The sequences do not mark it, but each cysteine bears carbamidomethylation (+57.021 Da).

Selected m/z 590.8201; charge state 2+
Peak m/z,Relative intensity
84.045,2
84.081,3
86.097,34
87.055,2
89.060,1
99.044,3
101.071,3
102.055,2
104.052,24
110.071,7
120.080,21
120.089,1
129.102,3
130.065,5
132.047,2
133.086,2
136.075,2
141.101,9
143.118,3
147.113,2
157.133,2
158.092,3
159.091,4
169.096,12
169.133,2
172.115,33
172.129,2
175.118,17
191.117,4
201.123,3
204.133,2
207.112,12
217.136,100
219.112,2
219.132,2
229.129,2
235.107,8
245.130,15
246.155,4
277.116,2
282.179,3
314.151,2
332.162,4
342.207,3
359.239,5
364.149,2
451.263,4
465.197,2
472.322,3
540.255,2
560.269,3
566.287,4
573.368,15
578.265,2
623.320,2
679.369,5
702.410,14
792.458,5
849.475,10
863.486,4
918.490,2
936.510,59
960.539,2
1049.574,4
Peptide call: MISFETLLAR, very strong
Theoretical neutral mass: 1179.6322 Da; Precursor error: -5.5 ppm; Protein: DNA gyrase subunit B (gyrB, A0A0K2G792); Position in protein: 605-614; Neutral mass: 1179.626 Da
Ion assignments: imm. E-H2O (84.045) | imm. L/I (86.097) | imm. E (102.055) | imm. M (104.052) | imm. F (120.080) | y_1-NH3 (158.092) | y_1 (175.118) | int(IS) (201.123) | int(SF-CO) (207.112) | a_2 (217.136) | y_2-NH3 (229.129) | int(SF) (235.107) | b_2 (245.130) | y_2 (246.155) | int(FE) (277.116) | b_3-H2O (314.151) | b_3 (332.162) | y_3 (359.239) | int(SFE) (364.149) | int(SFET) (465.197) | y_4 (472.322) | y_5 (573.368) | y_6 (702.410) | y_7 (849.475) | y_8 (936.510)

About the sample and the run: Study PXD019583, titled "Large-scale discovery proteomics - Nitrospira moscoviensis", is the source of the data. The sample derives from Nitrospira moscoviensis. Deep discovery proteomics of the nitrite-oxidizing bacterium Nitrospira moscoviensis grown on nitrite in a membrane bioreactor, to confirm expression of a genome-scale metabolic model. A soluble/whole-cell protein digest was split into 8 high pH reversed-phase fractions, and a membrane protein fraction was digested with five protease schemes; each was injected in duplicate. Conditions of this sample: run type: fraction series; strain: M-1; genome: NZ_CP011801.1; material: cells; medium: NOB mineral salts medium with nitrite; setting: membrane bioreactor, steady state; extract: soluble protein fraction, high pH reversed-phase fractionated; fraction: high pH fraction 8. The peptides come from proteins digested with trypsin. Source instrument: Q Exactive.